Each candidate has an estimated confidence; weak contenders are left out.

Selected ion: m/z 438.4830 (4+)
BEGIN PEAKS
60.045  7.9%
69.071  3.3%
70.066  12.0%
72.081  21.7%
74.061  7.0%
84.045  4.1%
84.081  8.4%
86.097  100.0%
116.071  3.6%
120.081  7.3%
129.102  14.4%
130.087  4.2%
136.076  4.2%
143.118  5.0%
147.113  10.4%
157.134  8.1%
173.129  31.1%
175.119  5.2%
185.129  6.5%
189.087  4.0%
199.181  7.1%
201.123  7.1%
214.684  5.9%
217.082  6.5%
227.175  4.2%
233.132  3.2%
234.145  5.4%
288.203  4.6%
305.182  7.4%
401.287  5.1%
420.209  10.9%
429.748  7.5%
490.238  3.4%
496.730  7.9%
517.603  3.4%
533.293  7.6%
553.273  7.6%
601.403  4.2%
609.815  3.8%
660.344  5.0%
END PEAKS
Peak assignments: 60.05 is a1 | 70.07 is Imm-P | 74.06 is y1²⁺ | 84.08 is Imm-K-NH3 | 86.10 is Imm-L/I | 129.10 is y1-H2O | 130.09 is y1-NH3 | 147.11 is y1 | 173.13 is a2 | 199.18 is int(LI-CO) | 201.12 is b2 | 227.18 is int(LI) | 234.15 is y2 | 305.18 is y3 | 420.21 is y4 | 496.73 is b9²⁺ | 517.60 is y14³⁺ | 533.29 is y5 | 553.27 is b10²⁺ | 609.82 is b11²⁺
Putative peptide: SLGNDHRPDLIIDASK (0.99)
Mods: none | Formula: C74H123N23O26 | Monoisotopic mass: 1749.9010 Da | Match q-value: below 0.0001 | From protein: Alcohol dehydrogenase (CNAG_05723, J9VRL5) | Location: 214-229 | Species: Cryptococcus neoformans | Precursor neutral mass: 1749.903 Da | Residues whose order the peaks leave open: S1-L2, G3-D9

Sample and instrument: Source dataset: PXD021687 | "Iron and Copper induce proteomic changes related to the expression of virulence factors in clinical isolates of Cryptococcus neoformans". Source organism: Cryptococcus neoformans VNI. Sample conditions: strain: clinical isolate 2807 (VNI); material: cytoplasmic protein extract of yeast cells; medium: minimal medium. Proteolytic enzyme: trypsin. Instrument | Q Exactive HF.